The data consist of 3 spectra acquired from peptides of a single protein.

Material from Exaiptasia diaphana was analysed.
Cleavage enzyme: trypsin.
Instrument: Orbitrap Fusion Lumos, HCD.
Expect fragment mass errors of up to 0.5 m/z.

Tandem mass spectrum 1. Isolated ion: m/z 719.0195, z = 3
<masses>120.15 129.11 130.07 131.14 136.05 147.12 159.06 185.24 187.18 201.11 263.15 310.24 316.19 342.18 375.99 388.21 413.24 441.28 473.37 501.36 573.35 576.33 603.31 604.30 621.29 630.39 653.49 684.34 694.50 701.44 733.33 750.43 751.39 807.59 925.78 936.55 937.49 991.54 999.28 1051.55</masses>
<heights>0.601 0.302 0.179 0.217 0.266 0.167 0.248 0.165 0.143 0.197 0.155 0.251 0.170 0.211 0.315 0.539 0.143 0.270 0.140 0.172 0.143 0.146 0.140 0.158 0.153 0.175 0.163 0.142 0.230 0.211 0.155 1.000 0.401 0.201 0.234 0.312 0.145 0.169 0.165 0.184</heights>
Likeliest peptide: SAFDEAIKELDSVPEDVYK
Match confidence: 99%
Fragment assignments:
120.15  imm(F)
129.11  y1-H2O
131.14  a2
136.05  imm(Y)
147.12  y1
159.06  b2
310.24  y2
375.99  y6^2
603.31  b6-H2O
621.29  b6
653.49  y5
694.50  b13-H2O^2
733.33  y6-NH3
750.43  y6
751.39  y6+i
807.59  b15-H2O^2
925.78  y16^2
936.55  y8
937.49  y8+i
991.54  b9
999.28  y17^2
1051.55  y9

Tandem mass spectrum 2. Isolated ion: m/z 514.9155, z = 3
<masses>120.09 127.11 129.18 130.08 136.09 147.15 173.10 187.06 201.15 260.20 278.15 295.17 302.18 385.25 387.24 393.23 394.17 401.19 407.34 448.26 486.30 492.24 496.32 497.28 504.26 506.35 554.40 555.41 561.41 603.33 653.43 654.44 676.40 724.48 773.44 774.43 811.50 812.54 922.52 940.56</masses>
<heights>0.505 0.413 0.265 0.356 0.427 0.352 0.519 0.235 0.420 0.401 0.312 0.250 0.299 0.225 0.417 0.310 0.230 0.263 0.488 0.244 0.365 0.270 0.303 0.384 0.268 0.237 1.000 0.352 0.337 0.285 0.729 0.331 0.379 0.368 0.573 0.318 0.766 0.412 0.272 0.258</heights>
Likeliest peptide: GDESDVESAVFFLK
Match confidence: 99%
Fragment assignments:
120.09  imm(F)
129.18  y1-H2O
147.15  y1
173.10  b2
260.20  y2
302.18  b3
401.19  b8-H2O^2
407.34  y3
504.26  b5
554.40  y4
555.41  y4+i
603.33  b6
653.43  y5
654.44  y5+i
724.48  y6
811.50  y7
812.54  y7+i
922.52  y8-H2O
940.56  y8

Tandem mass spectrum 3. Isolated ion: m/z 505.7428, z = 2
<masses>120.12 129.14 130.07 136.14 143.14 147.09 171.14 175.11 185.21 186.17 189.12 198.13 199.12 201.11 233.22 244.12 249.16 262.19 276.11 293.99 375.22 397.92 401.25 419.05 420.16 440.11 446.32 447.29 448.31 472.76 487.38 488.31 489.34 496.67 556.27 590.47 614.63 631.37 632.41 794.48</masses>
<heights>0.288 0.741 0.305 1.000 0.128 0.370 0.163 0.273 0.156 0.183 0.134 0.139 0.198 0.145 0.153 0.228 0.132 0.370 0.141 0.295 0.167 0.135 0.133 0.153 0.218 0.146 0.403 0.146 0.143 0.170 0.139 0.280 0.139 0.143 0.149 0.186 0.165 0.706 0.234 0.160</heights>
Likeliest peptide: ESYGQALDK
Match confidence: 99%
Fragment assignments:
129.14  y1-H2O
136.14  imm(Y)
147.09  y1
189.12  a2
199.12  b2-H2O
244.12  y2-H2O
262.19  y2
375.22  y3
397.92  y7^2
446.32  y4
447.29  y4+i
496.67  p-H2O^2
631.37  y6
632.41  y6+i
794.48  y7

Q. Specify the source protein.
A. 14-3-3 domain-containing protein (A0A913XG32).

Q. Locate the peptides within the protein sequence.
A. GDESDVESAVFFLK (111-124), ESYGQALDK (151-159), SAFDEAIKELDSVPEDVYK (198-216).

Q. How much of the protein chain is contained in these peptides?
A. 17%, that is 42 of 244 residues.